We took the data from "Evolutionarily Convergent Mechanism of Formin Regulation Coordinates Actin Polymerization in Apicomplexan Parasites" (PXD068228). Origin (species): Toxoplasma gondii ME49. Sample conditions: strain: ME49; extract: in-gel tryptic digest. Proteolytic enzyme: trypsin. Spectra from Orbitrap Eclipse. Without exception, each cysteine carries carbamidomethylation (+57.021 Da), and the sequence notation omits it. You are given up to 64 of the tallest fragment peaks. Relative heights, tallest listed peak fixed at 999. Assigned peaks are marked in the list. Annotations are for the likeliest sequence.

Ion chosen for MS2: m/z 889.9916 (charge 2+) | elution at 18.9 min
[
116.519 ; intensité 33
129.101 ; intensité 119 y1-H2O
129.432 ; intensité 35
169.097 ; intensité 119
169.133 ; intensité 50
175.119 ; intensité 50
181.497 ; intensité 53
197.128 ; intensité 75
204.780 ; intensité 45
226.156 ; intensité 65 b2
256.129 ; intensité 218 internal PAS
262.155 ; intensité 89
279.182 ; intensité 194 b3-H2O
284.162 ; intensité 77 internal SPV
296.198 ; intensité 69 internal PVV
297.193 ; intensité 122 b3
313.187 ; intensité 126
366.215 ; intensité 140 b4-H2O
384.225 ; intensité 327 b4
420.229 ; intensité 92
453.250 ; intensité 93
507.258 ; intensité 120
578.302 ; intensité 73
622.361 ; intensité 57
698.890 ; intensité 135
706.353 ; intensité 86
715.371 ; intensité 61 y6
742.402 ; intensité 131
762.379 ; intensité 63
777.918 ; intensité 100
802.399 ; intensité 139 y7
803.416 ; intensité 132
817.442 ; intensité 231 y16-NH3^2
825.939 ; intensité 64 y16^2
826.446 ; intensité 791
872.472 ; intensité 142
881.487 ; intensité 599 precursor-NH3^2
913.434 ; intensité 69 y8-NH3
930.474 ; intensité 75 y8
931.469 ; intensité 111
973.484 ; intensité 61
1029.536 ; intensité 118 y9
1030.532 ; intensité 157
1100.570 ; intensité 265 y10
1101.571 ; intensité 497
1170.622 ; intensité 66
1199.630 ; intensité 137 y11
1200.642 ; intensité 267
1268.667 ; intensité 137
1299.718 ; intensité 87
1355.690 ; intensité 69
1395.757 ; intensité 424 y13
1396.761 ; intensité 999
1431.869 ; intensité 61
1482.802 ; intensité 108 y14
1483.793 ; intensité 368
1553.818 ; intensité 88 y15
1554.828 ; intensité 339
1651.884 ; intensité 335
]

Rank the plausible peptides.
KPASPVVAVQSPGREEK
Assignment confidence: firm

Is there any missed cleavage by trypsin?
1, located after R14.

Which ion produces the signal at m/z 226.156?
The signal at m/z 226.156 is annotated b2: the first 2 residues (KP), charge 1+.

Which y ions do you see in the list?
y6, y7, y8, y9, y10, y11, y13, y14, y15 and y16.

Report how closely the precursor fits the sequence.
The theoretical m/z is 889.9916, which gives an error of 0.0 ppm.